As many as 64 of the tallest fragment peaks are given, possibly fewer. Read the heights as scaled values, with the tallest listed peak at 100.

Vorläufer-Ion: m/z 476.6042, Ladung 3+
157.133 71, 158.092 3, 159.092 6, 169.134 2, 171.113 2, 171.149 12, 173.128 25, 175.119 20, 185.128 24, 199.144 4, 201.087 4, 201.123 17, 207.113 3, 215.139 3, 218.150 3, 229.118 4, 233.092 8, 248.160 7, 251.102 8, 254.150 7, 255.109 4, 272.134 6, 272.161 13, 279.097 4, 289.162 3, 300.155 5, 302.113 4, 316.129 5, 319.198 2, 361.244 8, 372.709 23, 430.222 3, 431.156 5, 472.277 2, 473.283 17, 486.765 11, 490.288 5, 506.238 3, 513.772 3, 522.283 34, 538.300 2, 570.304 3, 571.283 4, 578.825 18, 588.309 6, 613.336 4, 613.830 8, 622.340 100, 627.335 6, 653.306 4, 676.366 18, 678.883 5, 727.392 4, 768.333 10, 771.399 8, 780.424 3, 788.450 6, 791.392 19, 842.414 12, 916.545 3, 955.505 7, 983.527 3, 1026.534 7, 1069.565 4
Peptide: ALSLAIDRDAINR
Probability: 0.99
Could also be: none close
Elemental formula: C60H106N20O20
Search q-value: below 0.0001
Protein match: Oligopeptide ABC transporter, periplasmic oligopeptide-binding protein (SPO0560, Q5LVY4)
Measured neutral mass: 1426.791 Da
Order not shown by the fragments: A10-I11
Ions assigned: a2 (157.133), y1-NH3 (158.092), internal-LS-CO (173.128), y1 (175.119), b2 (185.128), internal-LS (201.123), internal-ID (229.118), b3-H2O (254.150), y2-NH3 (272.134), b3 (272.161), y2 (289.162), y6(2+) (372.709), y7(2+) (430.222), y4 (473.283), y8(2+) (486.765), y9-NH3(2+) (513.772), y9(2+) (522.283), y5-H2O (570.304), y5-NH3 (571.283), y10(2+) (578.825), y5 (588.309), y11-H2O(2+) (613.336), y11-NH3(2+) (613.830), y11(2+) (622.340), y12(2+) (678.883), y7-NH3 (842.414), y9-NH3 (1026.534)
Probable co-eluting peptide: ALDFAMER (2+, m/z 476.73): b3 (300.155), y4 (506.238), y5 (653.306), y6 (768.333)

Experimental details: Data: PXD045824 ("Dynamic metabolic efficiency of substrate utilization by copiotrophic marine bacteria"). Species in the dataset: Alteromonas macleodii and Ruegeria pomeroyi DSS-3. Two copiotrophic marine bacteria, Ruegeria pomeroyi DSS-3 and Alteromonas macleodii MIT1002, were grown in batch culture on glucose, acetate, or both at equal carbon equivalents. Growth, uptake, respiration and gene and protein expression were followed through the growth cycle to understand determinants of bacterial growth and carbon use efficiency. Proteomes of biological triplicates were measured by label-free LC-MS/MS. Sample conditions: strain: DSS-3; material: cells; medium: glucose + acetate. The proteins underwent trypsin digestion. Data were collected on Orbitrap Fusion.